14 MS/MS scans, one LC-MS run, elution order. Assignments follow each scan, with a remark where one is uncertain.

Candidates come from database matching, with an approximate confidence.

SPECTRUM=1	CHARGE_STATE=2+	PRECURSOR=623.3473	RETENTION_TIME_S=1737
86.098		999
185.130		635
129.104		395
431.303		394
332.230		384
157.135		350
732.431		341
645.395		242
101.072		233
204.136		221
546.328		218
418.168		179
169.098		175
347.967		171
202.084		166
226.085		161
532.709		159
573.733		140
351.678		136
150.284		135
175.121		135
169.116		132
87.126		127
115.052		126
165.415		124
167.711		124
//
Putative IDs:
#1 IASNQSVDVK[Carbamidomethyl]K (confidence 70%)
#2 IASNQSVDVKK[Carbamidomethyl] (confidence 5%)
Fragment matches (first sequence):
* 86.098 = imm L/I
* 101.072 = imm Q
* 129.104 = y1-H2O
* 157.135 = a2
* 185.130 = b2
* 202.084 = internal SN
* 332.230 = y2
* 431.303 = y3
* 546.328 = y4
* 645.395 = y5
* 732.431 = y6

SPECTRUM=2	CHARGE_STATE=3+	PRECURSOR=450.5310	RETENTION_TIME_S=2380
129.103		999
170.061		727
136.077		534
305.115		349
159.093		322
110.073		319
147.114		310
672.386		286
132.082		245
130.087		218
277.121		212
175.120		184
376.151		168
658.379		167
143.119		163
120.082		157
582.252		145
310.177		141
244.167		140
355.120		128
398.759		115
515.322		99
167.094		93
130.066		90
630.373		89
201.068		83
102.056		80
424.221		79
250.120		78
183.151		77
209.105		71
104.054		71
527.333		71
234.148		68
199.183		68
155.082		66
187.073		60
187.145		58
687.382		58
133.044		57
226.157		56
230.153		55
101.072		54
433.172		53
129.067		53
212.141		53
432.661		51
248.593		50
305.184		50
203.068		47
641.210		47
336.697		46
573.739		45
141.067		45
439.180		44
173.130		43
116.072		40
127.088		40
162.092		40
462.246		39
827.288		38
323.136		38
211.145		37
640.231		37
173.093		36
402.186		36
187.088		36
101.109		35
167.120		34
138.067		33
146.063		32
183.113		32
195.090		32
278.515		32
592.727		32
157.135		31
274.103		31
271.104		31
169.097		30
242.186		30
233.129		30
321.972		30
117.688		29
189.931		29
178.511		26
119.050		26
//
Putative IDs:
#1 WC[Carbamidomethyl]H[Carbamidomethyl]DNGVNYK (confidence 65%)
#2 WC[Carbamidomethyl]HD[Carbamidomethyl]NGVNYK (confidence 5%)
Fragment matches (first sequence):
* 101.109 = imm K
* 110.073 = imm H
* 129.103 = y1-H2O
* 130.087 = y1-NH3
* 133.044 = imm C(cam)
* 136.077 = imm Y
* 147.114 = y1
* 159.093 = imm W
* 271.104 = b3^2+
* 310.177 = y2
* 424.221 = y3
* 573.739 = y9-NH3^2+
* 582.252 = y9^2+
* 827.288 = b6

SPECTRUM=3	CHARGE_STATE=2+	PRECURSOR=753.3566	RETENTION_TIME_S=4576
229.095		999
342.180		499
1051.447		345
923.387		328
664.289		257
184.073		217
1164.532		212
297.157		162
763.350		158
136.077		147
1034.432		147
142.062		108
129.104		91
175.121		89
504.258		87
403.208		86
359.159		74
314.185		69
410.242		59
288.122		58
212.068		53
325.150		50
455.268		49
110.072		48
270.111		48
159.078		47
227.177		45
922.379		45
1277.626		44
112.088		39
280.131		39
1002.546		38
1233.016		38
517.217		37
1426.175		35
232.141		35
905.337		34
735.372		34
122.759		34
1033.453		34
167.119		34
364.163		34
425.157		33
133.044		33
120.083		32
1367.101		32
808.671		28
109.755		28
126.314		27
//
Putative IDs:
#1 [Carbamidomethyl]-GNLLQC[Carbamidomethyl]VC[Carbamidomethyl]TGNGR (confidence 70%)
Fragment matches:
* 112.088 = imm R-NH3
* 133.044 = imm C(cam)
* 159.078 = internal TG
* 175.121 = y1
* 212.068 = b2-NH3
* 227.177 = internal LL
* 229.095 = b2
* 232.141 = y2
* 314.185 = a3
* 325.150 = b3-NH3
* 342.180 = b3
* 403.208 = y4
* 455.268 = b4
* 504.258 = y5
* 517.217 = y9-H2O^2+
* 664.289 = y6
* 763.350 = y7
* 923.387 = y8
* 1034.432 = y9-NH3
* 1051.447 = y9
* 1164.532 = y10
* 1277.626 = y11

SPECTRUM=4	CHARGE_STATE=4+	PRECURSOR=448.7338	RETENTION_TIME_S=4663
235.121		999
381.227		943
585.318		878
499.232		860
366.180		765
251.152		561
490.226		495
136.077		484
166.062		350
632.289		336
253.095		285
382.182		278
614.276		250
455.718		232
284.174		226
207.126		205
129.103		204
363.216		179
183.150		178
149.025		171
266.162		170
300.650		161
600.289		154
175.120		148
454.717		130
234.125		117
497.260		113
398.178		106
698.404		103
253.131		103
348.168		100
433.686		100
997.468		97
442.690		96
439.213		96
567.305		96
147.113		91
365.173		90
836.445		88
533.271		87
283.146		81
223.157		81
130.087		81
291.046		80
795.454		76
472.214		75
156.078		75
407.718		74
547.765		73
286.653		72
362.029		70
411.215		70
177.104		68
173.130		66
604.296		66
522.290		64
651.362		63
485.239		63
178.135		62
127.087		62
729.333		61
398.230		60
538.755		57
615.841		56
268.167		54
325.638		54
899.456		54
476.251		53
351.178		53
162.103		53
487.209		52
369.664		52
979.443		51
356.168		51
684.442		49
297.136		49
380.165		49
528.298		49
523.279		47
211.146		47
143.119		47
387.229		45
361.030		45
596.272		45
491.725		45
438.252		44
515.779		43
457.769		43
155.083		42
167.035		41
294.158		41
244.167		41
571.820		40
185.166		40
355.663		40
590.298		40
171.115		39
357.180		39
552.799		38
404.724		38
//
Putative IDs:
#1 LHDPHYFSPIGFPHK (confidence 99%)
Intensity explained: 69%
Bonds covered: 12 of 14
Organism: Mus musculus
Fragment matches:
* 129.103 = y1-H2O
* 130.087 = y1-NH3
* 136.077 = imm Y
* 143.119 = internal IG-CO
* 147.113 = y1
* 171.115 = internal IG
* 183.150 = internal PI-CO
* 207.126 = internal PH-CO
* 211.146 = internal PI
* 223.157 = a2
* 235.121 = internal PH
* 251.152 = b2
* 253.095 = internal HD
* 266.162 = y2-H2O
* 268.167 = internal PIG
* 284.174 = y2
* 300.650 = b5^2+
* 348.168 = b3-H2O
* 363.216 = y3-H2O
* 366.180 = b3
* 381.227 = y3
* 382.182 = b6^2+
* 398.230 = y7^2+
* 439.213 = internal GFPH
* 455.718 = b7^2+
* 476.251 = y12^3+
* 487.209 = internal HDPH
* 490.226 = b8-H2O^2+
* 499.232 = b8^2+
* 528.298 = y4
* 538.755 = b9-H2O^2+
* 547.765 = b9^2+
* 585.318 = y5
* 600.289 = b5
* 604.296 = b10^2+
* 632.289 = internal PHYFS
* 698.404 = y6
* 795.454 = y7
* 979.443 = b8-H2O
* 997.468 = b8

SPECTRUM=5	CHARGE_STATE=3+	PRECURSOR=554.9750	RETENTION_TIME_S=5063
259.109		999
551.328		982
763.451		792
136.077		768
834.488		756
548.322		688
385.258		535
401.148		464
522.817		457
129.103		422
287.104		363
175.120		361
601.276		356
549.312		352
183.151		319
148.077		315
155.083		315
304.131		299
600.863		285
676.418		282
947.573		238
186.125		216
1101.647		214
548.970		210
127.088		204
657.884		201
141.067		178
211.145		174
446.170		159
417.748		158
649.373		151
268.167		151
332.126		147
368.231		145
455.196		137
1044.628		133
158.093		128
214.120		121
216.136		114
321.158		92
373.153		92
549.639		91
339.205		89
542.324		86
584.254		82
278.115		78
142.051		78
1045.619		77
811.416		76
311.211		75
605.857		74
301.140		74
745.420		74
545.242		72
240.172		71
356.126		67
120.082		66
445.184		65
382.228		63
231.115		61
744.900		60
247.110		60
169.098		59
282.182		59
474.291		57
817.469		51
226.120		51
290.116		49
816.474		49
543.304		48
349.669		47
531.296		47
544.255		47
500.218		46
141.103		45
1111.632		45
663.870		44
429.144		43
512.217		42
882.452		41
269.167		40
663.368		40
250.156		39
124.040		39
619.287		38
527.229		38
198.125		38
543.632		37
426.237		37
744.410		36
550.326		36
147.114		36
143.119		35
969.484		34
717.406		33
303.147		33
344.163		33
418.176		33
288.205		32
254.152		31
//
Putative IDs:
#1 [Carbamidomethyl]-QYNVGPLASKYPLR (confidence 30%)
Fragment matches:
* 127.088 = internal GP-CO
* 136.077 = imm Y
* 155.083 = internal GP
* 158.093 = a1
* 175.120 = y1
* 183.151 = internal PL-CO
* 186.125 = internal NV-CO
* 198.125 = internal SK-H2O
* 211.145 = internal PL
* 214.120 = internal NV
* 216.136 = internal SK
* 254.152 = internal VGP
* 268.167 = internal GPL
* 278.115 = internal YN
* 282.182 = internal PLA
* 288.205 = y2
* 321.158 = a2
* 332.126 = b2-NH3
* 339.205 = internal GPLA
* 368.231 = y3-NH3
* 382.228 = y6^2+
* 385.258 = y3
* 417.748 = y7^2+
* 445.184 = b3-H2O
* 446.170 = b3-NH3
* 474.291 = y8^2+
* 522.817 = y9^2+
* 531.296 = y4-NH3
* 542.324 = y10-H2O^2+
* 544.255 = b4-H2O
* 545.242 = b4-NH3
* 548.322 = y4
* 548.970 = precursor-H2O^3+
* 551.328 = y10^2+
* 600.863 = y11^2+
* 601.276 = b5-H2O
* 619.287 = b5
* 649.373 = y12-NH3^2+
* 657.884 = y12^2+
* 676.418 = y5
* 744.900 = b13^2+
* 763.451 = y6
* 811.416 = b7-H2O
* 816.474 = y7-H2O
* 817.469 = y7-NH3
* 834.488 = y7
* 882.452 = b8-H2O
* 947.573 = y8
* 969.484 = b9-H2O
* 1044.628 = y9
* 1101.647 = y10

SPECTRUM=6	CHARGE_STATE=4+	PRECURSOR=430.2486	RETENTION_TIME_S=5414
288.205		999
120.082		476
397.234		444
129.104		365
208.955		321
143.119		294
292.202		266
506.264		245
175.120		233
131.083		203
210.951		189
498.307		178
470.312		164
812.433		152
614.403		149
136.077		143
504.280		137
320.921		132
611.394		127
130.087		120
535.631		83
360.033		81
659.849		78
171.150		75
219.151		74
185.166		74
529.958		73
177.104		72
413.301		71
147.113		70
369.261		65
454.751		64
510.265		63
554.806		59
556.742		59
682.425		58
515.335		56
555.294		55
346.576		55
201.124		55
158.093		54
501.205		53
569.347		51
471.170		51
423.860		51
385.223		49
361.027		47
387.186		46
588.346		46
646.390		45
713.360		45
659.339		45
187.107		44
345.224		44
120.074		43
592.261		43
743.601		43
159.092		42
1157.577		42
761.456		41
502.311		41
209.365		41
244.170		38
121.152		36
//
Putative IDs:
#1 LVREIAQDFK[Methyl]TDLR (confidence 90%)
Intensity explained: 46%
Bonds covered: 11 of 13
Fragment matches:
* 120.082 = imm F
* 158.093 = y1-NH3
* 175.120 = y1
* 185.166 = a2
* 288.205 = y2
* 369.261 = b3
* 385.223 = y3-H2O
* 397.234 = y6^2+
* 454.751 = y7^2+
* 470.312 = a4
* 498.307 = b4
* 504.280 = y4
* 506.264 = internal DFK[Methyl]T
* 510.265 = y8-NH3^2+
* 535.631 = y13^3+
* 611.394 = b5
* 646.390 = y5
* 682.425 = b6

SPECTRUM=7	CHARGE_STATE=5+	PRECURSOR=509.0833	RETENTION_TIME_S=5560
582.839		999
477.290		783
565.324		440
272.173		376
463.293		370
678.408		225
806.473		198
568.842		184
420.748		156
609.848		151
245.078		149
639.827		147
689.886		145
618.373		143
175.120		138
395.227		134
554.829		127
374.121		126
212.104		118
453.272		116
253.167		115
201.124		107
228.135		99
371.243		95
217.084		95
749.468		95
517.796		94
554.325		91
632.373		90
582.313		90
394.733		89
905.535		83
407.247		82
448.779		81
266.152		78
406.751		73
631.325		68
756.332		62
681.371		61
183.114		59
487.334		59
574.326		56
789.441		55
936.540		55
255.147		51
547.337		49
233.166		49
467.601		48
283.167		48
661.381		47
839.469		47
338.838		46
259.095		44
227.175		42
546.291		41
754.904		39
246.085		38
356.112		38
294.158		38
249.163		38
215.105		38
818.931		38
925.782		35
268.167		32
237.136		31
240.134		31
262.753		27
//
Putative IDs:
#1 [Carbamidomethyl]-LRPRPYLPNVDEEVQIGHVPR (confidence 30%)
Fragment matches:
* 175.120 = y1
* 212.104 = internal PN
* 215.105 = internal VD
* 217.084 = internal DE-CO
* 228.135 = internal VQ
* 237.136 = internal HV
* 245.078 = internal DE
* 255.147 = y2-NH3
* 259.095 = internal EE
* 272.173 = y2
* 283.167 = y5^2+
* 294.158 = internal GHV
* 356.112 = internal DEE-H2O
* 371.243 = y3
* 374.121 = internal DEE
* 395.227 = y7-NH3^2+
* 407.247 = b3-NH3
* 420.748 = b6^2+
* 453.272 = y8^2+
* 477.290 = b7^2+
* 517.796 = y9^2+
* 546.291 = b13^3+
* 565.324 = y5
* 574.326 = b9-NH3^2+
* 582.313 = y10^2+
* 582.839 = b9^2+
* 632.373 = b10^2+
* 639.827 = y11^2+
* 661.381 = y6-NH3
* 678.408 = y6
* 681.371 = b11-NH3^2+
* 689.886 = b11^2+
* 789.441 = y7-NH3
* 806.473 = y7
* 818.931 = b13^2+
* 905.535 = y8
* 936.540 = b7-NH3

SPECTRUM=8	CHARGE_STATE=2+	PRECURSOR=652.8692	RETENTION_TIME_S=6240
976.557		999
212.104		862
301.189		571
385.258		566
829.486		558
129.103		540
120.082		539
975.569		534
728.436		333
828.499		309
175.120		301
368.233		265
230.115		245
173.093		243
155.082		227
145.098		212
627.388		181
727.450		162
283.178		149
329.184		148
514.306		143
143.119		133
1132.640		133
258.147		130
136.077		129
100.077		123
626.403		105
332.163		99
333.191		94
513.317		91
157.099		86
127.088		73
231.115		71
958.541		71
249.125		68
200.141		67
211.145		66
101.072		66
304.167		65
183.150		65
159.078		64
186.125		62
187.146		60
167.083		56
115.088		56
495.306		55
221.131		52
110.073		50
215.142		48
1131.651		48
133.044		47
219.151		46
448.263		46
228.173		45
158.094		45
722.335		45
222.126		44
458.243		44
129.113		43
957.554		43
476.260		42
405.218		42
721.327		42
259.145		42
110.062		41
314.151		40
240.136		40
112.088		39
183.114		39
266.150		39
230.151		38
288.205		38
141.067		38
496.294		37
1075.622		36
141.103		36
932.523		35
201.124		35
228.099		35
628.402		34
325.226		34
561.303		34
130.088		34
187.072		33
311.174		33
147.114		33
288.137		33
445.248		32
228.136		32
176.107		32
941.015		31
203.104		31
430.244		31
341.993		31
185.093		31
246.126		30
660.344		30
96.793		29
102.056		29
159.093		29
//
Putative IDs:
#1 ATGVFTTLQ[Deamidated]PLR (confidence 90%)
Intensity explained: 69%
Bonds covered: 10 of 11
Organism: Mus musculus
Fragment matches:
* 112.088 = imm R-NH3
* 120.082 = imm F
* 129.103 = internal GV-CO
* 141.067 = internal TG-H2O
* 145.098 = a2
* 155.082 = b2-H2O
* 157.099 = internal GV
* 158.094 = y1-NH3
* 159.078 = internal TG
* 173.093 = b2
* 175.120 = y1
* 183.150 = internal PL-CO
* 185.093 = internal TT-H2O
* 187.146 = internal TL-CO
* 203.104 = internal TT
* 211.145 = internal PL
* 212.104 = b3-H2O
* 215.142 = internal TL
* 221.131 = internal FT-CO
* 230.115 = b3
* 231.115 = internal FT-H2O
* 240.136 = internal TGV-H2O
* 249.125 = internal FT
* 258.147 = internal TGV
* 288.205 = y2
* 301.189 = a4
* 304.167 = internal GVF
* 311.174 = b4-H2O
* 329.184 = b4
* 368.233 = y3-NH3
* 385.258 = y3
* 405.218 = internal TGVF
* 458.243 = b5-H2O
* 496.294 = y4-H2O
* 514.306 = y4
* 627.388 = y5
* 660.344 = b7-H2O
* 728.436 = y6
* 829.486 = y7
* 958.541 = y8-H2O
* 976.557 = y8
* 1075.622 = y9
* 1132.640 = y10

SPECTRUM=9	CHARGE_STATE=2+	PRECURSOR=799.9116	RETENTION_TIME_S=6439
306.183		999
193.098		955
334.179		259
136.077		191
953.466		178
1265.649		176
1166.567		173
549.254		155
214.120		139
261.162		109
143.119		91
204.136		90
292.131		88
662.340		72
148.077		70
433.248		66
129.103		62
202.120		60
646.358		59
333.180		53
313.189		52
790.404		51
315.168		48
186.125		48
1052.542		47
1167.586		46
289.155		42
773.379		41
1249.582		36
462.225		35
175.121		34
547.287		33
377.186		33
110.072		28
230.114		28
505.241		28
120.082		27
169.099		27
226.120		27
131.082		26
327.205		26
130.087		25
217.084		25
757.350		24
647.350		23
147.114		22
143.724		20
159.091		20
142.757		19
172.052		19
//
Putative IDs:
#1 [Carbamidomethyl]-YIVNVYQISEEGK (confidence 70%)
Fragment matches:
* 129.103 = y1-H2O
* 130.087 = y1-NH3
* 136.077 = imm Y
* 147.114 = y1
* 186.125 = y2-H2O
* 193.098 = a1
* 204.136 = y2
* 214.120 = internal VN
* 217.084 = internal SE
* 292.131 = internal YQ
* 306.183 = a2
* 313.189 = internal VNV
* 315.168 = y3-H2O
* 327.205 = internal IVN
* 333.180 = y3
* 334.179 = b2
* 377.186 = internal NVY
* 433.248 = b3
* 462.225 = y4
* 505.241 = internal NVYQ
* 547.287 = b4
* 549.254 = y5
* 646.358 = b5
* 662.340 = y6
* 773.379 = y7-NH3
* 790.404 = y7
* 953.466 = y8
* 1052.542 = y9
* 1166.567 = y10
* 1265.649 = y11

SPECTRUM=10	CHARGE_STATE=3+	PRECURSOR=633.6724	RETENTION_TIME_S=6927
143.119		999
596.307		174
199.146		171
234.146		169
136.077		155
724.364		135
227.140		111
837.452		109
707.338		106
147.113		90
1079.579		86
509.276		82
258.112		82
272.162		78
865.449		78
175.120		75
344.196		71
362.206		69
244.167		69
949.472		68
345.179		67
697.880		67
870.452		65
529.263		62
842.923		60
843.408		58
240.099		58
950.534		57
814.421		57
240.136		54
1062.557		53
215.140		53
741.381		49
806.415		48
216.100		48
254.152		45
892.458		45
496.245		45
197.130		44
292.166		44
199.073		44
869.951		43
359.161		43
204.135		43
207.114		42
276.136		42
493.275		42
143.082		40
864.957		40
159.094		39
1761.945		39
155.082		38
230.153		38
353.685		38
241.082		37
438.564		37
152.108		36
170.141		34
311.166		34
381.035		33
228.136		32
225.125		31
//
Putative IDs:
#1 [Carbamidomethyl]-LTEQYKELLQSFQSK (confidence 85%)
Intensity explained: 66%
Bonds covered: 12 of 14
Organism: Mus musculus
Fragment matches:
* 136.077 = imm Y
* 143.119 = a1
* 147.113 = y1
* 216.100 = internal QS
* 234.146 = y2
* 240.099 = internal EQ-H2O
* 244.167 = a2
* 254.152 = b2-H2O
* 258.112 = internal EQ
* 272.162 = b2
* 276.136 = internal FQ
* 292.166 = internal YK
* 344.196 = y3-H2O
* 345.179 = y3-NH3
* 353.685 = y6-H2O^2+
* 359.161 = internal TEQ
* 362.206 = y3
* 509.276 = y4
* 529.263 = b4
* 596.307 = y5
* 707.338 = y6-NH3
* 724.364 = y6
* 741.381 = y12-NH3^2+
* 814.421 = y13^2+
* 837.452 = y7
* 864.957 = y14^2+
* 949.472 = b7
* 950.534 = y8
* 1062.557 = b8
* 1079.579 = y9

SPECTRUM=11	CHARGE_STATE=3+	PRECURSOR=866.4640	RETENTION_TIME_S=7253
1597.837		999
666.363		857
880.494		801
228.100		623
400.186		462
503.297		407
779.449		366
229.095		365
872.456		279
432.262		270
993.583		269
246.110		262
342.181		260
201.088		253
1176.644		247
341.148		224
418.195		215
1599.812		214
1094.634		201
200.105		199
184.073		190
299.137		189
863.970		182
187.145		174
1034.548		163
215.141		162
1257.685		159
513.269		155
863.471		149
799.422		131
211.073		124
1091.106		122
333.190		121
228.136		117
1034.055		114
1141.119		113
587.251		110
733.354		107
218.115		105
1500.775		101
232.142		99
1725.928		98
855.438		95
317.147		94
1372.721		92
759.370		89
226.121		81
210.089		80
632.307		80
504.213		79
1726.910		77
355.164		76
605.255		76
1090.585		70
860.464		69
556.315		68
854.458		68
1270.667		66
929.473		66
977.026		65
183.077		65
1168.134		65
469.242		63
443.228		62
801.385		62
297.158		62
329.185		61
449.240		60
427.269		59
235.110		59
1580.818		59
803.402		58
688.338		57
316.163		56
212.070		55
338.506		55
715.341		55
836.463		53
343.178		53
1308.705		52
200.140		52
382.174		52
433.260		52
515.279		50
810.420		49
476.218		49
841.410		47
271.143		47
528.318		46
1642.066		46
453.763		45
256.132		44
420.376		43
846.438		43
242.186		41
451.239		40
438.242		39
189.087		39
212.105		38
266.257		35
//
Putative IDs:
#1 [Carbamidomethyl]-STATINNIKPGADYTITLYAVTGR (confidence 75%)
Fragment matches:
* 187.145 = internal TI-CO
* 200.140 = internal IN-CO
* 215.141 = internal TI
* 218.115 = a2
* 226.121 = internal PGA
* 228.100 = b2-H2O
* 228.136 = internal IN
* 229.095 = internal NN
* 232.142 = y2
* 235.110 = internal YA
* 242.186 = internal IK
* 246.110 = b2
* 299.137 = b3-H2O
* 316.163 = y3-NH3
* 317.147 = b3
* 329.185 = internal TIN
* 333.190 = y3
* 341.148 = internal PGAD
* 342.181 = internal INN
* 400.186 = b4-H2O
* 418.195 = b4
* 432.262 = y4
* 443.228 = internal TINN
* 449.240 = internal TLYA
* 503.297 = y5
* 504.213 = internal PGADY
* 513.269 = b5-H2O
* 666.363 = y6
* 759.370 = b7
* 779.449 = y7
* 799.422 = y15^2+
* 854.458 = y16-H2O^2+
* 855.438 = b8-NH3
* 860.464 = precursor-H2O^3+
* 863.471 = y16^2+
* 863.970 = y16^2+ 13C
* 872.456 = b8
* 880.494 = y8
* 977.026 = y18^2+
* 993.583 = y9
* 1034.055 = y19^2+
* 1034.548 = y19^2+ 13C
* 1090.585 = y20^2+
* 1094.634 = y10
* 1141.119 = y21^2+
* 1168.134 = y22-NH3^2+
* 1176.644 = y22^2+
* 1257.685 = y11
* 1372.721 = y12
* 1500.775 = y14
* 1580.818 = y15-NH3
* 1597.837 = y15
* 1725.928 = y16

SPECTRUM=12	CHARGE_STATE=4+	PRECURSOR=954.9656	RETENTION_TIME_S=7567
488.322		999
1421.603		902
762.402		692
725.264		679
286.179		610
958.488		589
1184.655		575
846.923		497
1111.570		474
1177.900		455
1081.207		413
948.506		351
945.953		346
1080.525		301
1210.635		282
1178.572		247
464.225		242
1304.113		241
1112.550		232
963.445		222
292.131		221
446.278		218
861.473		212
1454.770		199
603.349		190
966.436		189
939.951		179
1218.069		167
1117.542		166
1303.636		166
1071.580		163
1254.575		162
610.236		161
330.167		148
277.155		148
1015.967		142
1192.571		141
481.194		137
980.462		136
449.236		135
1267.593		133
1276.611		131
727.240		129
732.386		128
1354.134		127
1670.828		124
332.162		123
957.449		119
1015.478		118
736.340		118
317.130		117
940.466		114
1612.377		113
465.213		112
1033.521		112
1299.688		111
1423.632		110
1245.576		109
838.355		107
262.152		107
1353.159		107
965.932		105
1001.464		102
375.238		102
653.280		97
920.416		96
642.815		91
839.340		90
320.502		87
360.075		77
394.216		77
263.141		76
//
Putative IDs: unassigned

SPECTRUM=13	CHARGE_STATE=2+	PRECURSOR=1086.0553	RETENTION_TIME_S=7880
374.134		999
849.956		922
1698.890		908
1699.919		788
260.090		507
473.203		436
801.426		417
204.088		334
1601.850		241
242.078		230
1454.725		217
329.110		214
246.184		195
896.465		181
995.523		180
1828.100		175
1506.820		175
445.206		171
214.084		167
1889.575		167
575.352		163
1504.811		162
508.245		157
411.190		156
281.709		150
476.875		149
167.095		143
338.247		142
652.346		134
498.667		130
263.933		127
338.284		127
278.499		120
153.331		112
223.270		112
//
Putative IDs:
#1 [Carbamidomethyl]-SDNVPPPTDLQFVELTDVK (confidence 35%)
Fragment matches:
* 242.078 = b2-H2O
* 246.184 = y2
* 260.090 = b2
* 374.134 = b3
* 411.190 = internal PPTD
* 445.206 = a4
* 473.203 = b4
* 508.245 = internal PPPTD
* 575.352 = y5
* 801.426 = y14^2+
* 849.956 = y15^2+
* 1504.811 = y13
* 1601.850 = y14
* 1698.890 = y15

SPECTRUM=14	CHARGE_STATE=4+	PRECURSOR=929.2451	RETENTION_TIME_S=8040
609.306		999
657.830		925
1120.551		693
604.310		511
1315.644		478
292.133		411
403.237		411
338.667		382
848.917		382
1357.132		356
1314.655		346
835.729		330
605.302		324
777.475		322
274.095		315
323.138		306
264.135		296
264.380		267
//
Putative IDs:
#1 SKPPKPQVLPDSGGPLIDLLTEDPPPYGAQPSSSAR at M+2 (confidence 60%)
Fragment matches:
* 292.133 = internal YGA
* 604.310 = y6
* 609.306 = y12^2+
* 657.830 = y13^2+
* 1120.551 = y11
* 1314.655 = y13

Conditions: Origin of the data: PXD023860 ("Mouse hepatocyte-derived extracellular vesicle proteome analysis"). The biological material was derived from Mus musculus. The digestion used trypsin. Which instrument? Q Exactive.